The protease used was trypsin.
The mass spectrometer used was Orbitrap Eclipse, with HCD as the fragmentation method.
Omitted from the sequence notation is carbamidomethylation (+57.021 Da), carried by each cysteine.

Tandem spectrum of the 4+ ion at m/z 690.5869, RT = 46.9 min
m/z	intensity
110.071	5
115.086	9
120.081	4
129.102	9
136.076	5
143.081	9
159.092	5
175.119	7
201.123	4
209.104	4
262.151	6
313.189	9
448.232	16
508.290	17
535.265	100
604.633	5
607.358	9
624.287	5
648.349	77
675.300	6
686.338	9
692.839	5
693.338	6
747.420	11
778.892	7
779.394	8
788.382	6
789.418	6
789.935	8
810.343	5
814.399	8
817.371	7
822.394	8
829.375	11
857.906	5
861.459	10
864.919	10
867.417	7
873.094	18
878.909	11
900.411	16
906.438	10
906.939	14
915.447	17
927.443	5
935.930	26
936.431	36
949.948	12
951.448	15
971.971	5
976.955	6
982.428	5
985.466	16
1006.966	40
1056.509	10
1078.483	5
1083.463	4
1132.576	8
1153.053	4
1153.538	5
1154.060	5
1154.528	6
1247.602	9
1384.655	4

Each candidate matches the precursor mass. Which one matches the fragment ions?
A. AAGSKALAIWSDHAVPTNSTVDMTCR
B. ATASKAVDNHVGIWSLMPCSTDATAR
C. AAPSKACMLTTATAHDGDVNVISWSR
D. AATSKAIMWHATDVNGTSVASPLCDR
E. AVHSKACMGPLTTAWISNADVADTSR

Answer: C (AAPSKACMLTTATAHDGDVNVISWSR). b and y ions matched in the spectrum: 4 for A, 2 for B, 24 for C, 6 for D and 5 for E.

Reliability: near certain
Assigned peaks:
immonium H	110.071
a2	115.086
b2	143.081
immonium W	159.092
y1	175.119
IS internal	201.123
AH internal	209.104
y2	262.151
PSK internal	313.189
y3	448.232
b6-H2O	508.290
y4	535.265
y5	648.349
PSKACM internal	675.300
b7	686.338
y12++	692.839
y12++ M+1	693.338
y6	747.420
y15++	814.399
b8	817.371
y7	861.459
y16++	864.919
y24+++	873.094
b18++	900.411
y17-H2O++	906.438
y17-NH3++	906.939
y17++	915.447
b19++	949.948
y18++	971.971
b20++	1006.966
b21++	1056.509
y10	1132.576
y21++	1153.053
y11	1247.602
y12	1384.655